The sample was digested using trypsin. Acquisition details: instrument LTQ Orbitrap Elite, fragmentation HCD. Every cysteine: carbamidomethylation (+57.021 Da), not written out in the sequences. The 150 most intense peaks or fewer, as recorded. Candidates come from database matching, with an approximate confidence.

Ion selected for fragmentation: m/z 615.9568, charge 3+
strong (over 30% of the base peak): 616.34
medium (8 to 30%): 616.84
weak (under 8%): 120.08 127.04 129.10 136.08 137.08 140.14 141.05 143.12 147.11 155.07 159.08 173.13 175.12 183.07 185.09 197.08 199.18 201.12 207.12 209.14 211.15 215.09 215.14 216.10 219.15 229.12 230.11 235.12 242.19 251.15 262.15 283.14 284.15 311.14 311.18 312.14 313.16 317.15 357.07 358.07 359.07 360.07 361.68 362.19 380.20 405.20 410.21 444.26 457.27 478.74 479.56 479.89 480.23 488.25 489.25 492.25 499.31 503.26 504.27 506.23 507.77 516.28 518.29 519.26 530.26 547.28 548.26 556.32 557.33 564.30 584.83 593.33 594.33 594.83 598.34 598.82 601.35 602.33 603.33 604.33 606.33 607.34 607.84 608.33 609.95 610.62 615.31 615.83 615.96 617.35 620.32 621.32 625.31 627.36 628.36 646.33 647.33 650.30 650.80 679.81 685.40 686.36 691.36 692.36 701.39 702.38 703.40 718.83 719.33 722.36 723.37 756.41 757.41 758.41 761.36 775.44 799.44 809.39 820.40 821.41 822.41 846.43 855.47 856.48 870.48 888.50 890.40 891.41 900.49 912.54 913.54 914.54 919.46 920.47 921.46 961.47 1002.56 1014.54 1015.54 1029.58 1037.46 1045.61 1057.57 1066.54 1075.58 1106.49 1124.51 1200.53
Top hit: [-17.0265]-QAQVHVDEFSPHPESR
Probability correct: 99%
Not ruled out: none
Mods: cyclisation to pyroglutamate on the N-terminus; Formula: C80H116N24O27; Calculated mass: 1844.8442 Da; Intensity explained: 13%; Backbone bonds with an ion: 12 of 15; Order not fixed by the main ion series: Q1-Q3, P13-E14
Peak annotations: 175.12 = y_1, 262.15 = y_2, 488.25 = y_4, 625.31 = y_5, 313.16 = y_5 2+, 722.36 = y_6, 361.68 = y_6 2+, 809.39 = y_7, 405.20 = y_7 2+, 478.74 = y_8 2+, 1200.53 = y_10, 650.30 = y_11 2+, 718.83 = y_12 2+, 311.14 = b_3, 410.21 = b_4, 646.33 = b_6, 761.36 = b_7, 890.40 = b_8, 1037.46 = b_9, 1124.51 = b_10, 679.81 = b_12 2+, 1106.49 = b_10-H2O, 283.14 = a_3, 609.95 = prec-H2O 3+, 615.96 = prec 3+, 120.08 = imm(F), 284.15 = a_3 iso1, 312.14 = b_3 iso1, 362.19 = y_6 2+ iso1, 489.25 = y_4 iso1, 650.80 = y_11 2+ iso1, 719.33 = y_12 2+ iso1, 891.41 = b_8 iso1